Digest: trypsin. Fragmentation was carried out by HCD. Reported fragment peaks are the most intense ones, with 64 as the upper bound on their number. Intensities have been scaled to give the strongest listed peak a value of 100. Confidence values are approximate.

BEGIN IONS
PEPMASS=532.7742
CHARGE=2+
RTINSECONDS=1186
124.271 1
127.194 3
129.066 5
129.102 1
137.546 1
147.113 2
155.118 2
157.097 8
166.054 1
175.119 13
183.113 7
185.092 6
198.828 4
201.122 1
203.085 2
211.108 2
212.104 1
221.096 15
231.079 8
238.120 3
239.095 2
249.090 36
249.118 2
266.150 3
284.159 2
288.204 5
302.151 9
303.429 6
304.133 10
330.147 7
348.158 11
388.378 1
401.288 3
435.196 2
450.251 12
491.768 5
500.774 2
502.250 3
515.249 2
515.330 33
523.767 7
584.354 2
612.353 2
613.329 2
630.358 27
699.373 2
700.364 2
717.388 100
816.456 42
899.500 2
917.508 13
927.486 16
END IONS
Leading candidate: M(+15.99)TVSDNILR [99%]
Modified residues: oxidation on M1
Formula: C43H77N13O16S
Theoretical neutral mass: 1063.5332 Da
Precursor mass error: +0.6 ppm
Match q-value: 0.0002
Peak assignments: y6 717.388, y7 816.456, b2 249.090, y4 515.330, y5 630.358, a2 221.096, y1 175.119, y8 917.508, y8-H2O++ 450.251, b3 348.158, b2-H2O 231.079, precursor-H2O++ 523.767, b3-H2O 330.147, internal TV-H2O 183.113, b2-CH4SO 185.092, y2 288.204, y3 401.288, y6-NH3 700.364, y6-H2O 699.373, y5-NH3 613.329, y5-H2O 612.353, y8-H2O 899.500, precursor-CH4SO++ 500.774, b3-CH4SO 284.159, b4 435.196, internal TV 201.122